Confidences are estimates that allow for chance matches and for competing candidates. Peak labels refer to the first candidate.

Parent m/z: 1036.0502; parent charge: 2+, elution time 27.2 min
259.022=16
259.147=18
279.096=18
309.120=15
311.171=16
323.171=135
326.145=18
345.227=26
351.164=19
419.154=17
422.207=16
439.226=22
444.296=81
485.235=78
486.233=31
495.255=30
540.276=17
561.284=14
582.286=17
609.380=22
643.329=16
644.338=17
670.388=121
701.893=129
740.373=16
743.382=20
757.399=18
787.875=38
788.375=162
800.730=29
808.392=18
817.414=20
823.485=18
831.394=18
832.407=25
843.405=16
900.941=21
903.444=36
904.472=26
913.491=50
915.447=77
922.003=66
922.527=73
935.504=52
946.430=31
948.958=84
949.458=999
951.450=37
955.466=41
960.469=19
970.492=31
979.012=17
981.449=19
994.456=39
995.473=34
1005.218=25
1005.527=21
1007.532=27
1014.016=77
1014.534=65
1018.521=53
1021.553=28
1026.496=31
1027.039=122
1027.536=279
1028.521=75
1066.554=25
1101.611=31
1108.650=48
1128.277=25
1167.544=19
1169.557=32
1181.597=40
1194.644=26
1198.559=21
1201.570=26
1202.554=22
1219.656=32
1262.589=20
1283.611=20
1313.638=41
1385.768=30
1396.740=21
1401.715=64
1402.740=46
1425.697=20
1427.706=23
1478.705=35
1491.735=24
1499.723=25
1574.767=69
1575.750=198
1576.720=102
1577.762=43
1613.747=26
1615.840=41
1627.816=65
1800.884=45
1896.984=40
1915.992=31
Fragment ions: {"y3": 345.23, "y4": 444.30, "y6": 670.39, "y12++": 701.89, "y16++": 922.00, "y17++": 979.01, "y18++": 1007.53, "b4": 326.15, "b5": 439.23, "b6": 540.28, "b9": 946.43, "b13": 1401.72, "b15": 1627.82, "b18": 1896.98, "y10-NH3": 1108.65, "y12-NH3": 1385.77, "y13-H2O++": 757.40, "y14-NH3": 1615.84, "y16-NH3++": 913.49, "b4-NH3": 309.12, "b5-NH3": 422.21, "precursor-H2O++": 1027.04, "precursor-NH3++": 1027.54}
Best match: GGNPLTENYSVLRPEVLGR (99%)
Formula: C90H147N27O29 | Backbone bonds with an ion: 12 of 18 | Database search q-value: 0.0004 | Observed mass: 2070.086 Da | Stretches of unproven order: N8-Y9, S10-R13, P14-E15, L17-G18

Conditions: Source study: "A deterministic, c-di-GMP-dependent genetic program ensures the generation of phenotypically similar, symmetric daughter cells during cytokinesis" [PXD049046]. The sample is from Myxococcus xanthus. Experimental condition: material: cells; treatment: biotin 100 µM and cephalexin 35 µg/ml; time: 4 h; medium: 1% CTT liquid medium; extract: streptavidin enrichment of biotinylated proteins, on-bead tryptic digest. Proteins were digested with trypsin. Acquisition details: instrument Orbitrap Exploris 480, fragmentation HCD.